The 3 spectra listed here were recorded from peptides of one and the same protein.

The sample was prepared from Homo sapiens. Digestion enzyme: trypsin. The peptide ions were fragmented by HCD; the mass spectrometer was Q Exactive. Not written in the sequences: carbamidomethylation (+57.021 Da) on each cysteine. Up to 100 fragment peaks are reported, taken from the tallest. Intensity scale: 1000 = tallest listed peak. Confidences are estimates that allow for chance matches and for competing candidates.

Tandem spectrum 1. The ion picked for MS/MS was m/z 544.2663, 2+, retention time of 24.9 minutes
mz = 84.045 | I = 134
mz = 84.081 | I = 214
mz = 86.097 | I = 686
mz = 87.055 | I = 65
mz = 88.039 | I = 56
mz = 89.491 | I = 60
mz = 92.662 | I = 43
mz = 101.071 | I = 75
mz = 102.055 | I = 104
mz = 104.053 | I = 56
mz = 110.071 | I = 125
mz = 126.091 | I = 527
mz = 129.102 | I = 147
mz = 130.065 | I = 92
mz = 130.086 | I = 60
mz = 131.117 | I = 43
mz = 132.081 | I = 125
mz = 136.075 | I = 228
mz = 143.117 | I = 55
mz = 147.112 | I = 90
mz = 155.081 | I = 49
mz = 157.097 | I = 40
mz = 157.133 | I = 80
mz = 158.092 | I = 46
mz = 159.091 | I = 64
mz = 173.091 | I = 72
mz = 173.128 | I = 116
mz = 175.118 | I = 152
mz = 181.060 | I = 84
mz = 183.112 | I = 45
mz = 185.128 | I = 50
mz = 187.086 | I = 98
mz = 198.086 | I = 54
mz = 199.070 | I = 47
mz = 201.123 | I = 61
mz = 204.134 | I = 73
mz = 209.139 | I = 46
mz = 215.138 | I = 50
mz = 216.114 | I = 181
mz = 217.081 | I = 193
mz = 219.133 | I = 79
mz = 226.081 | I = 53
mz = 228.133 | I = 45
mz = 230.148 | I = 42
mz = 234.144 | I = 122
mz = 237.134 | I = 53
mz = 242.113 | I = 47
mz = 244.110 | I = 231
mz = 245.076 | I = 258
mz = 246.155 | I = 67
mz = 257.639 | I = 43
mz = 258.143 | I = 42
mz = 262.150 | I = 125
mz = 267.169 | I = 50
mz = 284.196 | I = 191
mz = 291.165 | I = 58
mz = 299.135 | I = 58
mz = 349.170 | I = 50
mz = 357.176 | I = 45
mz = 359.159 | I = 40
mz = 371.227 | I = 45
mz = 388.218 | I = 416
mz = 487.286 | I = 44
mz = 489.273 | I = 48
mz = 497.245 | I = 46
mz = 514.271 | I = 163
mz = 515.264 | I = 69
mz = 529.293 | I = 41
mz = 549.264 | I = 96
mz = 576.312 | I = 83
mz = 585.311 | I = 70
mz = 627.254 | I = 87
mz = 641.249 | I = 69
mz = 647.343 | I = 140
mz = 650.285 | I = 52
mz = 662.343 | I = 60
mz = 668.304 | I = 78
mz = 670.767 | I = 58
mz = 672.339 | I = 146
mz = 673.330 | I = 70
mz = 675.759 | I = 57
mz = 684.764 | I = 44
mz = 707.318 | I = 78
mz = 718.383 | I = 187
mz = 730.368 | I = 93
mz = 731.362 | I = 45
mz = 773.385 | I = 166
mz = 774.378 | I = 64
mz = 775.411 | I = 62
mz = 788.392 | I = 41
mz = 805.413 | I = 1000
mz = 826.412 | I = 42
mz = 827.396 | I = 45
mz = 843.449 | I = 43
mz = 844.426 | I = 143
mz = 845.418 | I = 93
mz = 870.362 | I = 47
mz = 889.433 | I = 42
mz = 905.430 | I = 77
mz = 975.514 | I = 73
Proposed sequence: GWATSAPGNAR
Assignment confidence: 0.99
Fragment matches: N immonium 87.055, y1-NH3 158.092, W immonium 159.091, y1 175.118, a2 216.114, b2 244.110, y2 246.155, y5²⁺ 257.639, y5-NH3 497.245, y5 514.271, y6 585.311, y7 672.339, y8 773.385, y9-H2O 826.412, y9-NH3 827.396, y9 844.426

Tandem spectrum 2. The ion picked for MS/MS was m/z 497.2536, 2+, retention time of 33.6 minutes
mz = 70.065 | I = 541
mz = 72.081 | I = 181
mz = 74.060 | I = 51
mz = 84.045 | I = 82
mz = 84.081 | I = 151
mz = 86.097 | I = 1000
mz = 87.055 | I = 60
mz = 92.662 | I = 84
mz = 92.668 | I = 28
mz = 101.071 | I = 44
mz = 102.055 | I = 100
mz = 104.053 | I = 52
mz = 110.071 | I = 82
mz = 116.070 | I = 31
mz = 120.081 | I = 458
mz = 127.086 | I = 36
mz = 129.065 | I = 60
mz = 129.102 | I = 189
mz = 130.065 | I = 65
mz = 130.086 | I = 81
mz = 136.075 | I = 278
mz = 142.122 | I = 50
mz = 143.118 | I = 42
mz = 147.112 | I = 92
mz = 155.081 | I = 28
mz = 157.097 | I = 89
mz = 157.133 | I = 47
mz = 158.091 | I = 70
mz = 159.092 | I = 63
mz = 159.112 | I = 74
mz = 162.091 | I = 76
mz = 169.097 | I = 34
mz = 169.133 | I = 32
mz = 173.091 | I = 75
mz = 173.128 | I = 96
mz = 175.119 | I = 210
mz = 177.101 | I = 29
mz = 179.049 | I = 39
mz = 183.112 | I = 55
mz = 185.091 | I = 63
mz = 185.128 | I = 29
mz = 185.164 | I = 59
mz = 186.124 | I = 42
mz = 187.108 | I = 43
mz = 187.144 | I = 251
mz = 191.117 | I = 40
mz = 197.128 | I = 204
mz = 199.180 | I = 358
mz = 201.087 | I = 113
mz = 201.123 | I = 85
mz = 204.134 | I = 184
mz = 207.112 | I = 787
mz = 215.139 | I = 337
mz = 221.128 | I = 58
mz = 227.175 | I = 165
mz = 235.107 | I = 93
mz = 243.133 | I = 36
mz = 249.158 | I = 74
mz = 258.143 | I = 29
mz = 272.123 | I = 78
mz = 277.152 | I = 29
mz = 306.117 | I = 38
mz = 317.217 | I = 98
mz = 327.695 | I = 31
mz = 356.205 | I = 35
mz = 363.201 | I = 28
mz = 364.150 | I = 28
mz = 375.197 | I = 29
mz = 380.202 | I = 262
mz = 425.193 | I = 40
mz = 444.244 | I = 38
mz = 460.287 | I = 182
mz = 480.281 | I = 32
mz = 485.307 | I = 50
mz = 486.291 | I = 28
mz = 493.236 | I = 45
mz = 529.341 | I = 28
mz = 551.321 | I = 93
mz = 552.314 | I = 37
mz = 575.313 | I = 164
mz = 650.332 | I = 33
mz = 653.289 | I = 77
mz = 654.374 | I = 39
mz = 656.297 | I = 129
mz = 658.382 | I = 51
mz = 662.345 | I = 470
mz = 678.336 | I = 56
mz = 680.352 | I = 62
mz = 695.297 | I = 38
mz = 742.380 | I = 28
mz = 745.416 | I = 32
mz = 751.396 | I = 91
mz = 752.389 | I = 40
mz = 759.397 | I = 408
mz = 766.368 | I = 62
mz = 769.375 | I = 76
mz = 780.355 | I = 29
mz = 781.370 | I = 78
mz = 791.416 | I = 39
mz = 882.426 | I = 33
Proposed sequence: SFPSDATLR
Assignment confidence: 0.99
Fragment matches: P immonium 70.065, T immonium 74.060, L/I immonium 86.097, F immonium 120.081, int AT-H2O 155.081, int PS-CO 157.097, y1-NH3 158.091, int AT 173.091, y1 175.119, int PS 185.091, int TL-CO 187.144, int TL-H2O 197.128, a2 207.112, int TL 215.139, b2 235.107, y7²⁺ 380.202, y4 460.287, y5 575.313, y6 662.345, y7 759.397

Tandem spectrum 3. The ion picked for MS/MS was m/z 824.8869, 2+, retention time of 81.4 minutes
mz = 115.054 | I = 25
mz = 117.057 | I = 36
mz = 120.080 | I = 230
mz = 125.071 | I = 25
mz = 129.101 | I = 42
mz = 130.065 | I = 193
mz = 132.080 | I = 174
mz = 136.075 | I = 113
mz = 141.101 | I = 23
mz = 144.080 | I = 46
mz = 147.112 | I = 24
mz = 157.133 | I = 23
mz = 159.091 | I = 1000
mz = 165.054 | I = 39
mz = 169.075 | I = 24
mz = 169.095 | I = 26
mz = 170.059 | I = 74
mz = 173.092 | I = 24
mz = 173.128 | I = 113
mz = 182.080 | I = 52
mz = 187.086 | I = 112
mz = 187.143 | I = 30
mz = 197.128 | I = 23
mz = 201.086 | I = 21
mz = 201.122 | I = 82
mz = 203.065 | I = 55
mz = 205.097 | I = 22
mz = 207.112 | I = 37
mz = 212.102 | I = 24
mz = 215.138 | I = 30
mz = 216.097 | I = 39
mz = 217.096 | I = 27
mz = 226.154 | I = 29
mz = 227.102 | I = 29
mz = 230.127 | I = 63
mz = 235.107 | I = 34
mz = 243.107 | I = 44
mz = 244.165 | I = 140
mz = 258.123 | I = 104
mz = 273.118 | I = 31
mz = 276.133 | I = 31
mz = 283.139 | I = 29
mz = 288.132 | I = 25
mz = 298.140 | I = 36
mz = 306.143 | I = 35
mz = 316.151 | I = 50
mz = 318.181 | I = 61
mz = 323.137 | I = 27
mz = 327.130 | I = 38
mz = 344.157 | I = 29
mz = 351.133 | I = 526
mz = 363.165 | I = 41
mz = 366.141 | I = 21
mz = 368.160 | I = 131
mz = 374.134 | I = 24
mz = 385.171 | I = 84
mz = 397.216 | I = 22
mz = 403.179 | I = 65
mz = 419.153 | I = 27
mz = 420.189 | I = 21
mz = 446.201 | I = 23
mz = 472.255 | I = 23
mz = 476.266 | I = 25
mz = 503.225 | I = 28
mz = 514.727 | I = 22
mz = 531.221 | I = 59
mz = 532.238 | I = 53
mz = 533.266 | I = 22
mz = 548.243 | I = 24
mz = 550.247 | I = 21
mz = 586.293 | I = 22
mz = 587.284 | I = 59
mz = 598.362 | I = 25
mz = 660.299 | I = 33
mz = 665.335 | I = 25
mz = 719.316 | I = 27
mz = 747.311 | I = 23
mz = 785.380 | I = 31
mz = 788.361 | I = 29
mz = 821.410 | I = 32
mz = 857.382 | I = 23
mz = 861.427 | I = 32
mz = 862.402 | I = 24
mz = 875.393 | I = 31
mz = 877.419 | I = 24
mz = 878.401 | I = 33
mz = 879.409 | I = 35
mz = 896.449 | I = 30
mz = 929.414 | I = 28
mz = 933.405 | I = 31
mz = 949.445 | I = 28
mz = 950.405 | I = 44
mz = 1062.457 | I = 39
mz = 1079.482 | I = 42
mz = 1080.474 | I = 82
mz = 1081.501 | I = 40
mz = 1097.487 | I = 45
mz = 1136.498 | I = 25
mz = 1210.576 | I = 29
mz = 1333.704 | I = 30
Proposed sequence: SDISFQNTGFLAWY
Assignment confidence: 0.99
Fragment matches: F immonium 120.080, Y immonium 136.075, W immonium 159.091, y1 182.080, b2 203.065, int NTG 273.118, int TGF-H2O 288.132, b3-H2O 298.140, int TGF 306.143, b3 316.151, int GFL 318.181, int QNT 344.157, int SFQ 363.165, y2 368.160, b4-H2O 385.171, b4 403.179, int NTGF 420.189, b5-H2O 532.238, b5 550.247, b6-H2O 660.299, b8-H2O 875.393, b9-NH3 933.405, b9 950.405, b10-H2O 1079.482, b10-NH3 1080.474, y9-H2O 1081.501, b10 1097.487, b11 1210.576

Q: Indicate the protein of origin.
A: Scavenger receptor cysteine-rich domain-containing protein DMBT1 (DMBT1, Q9UGM3).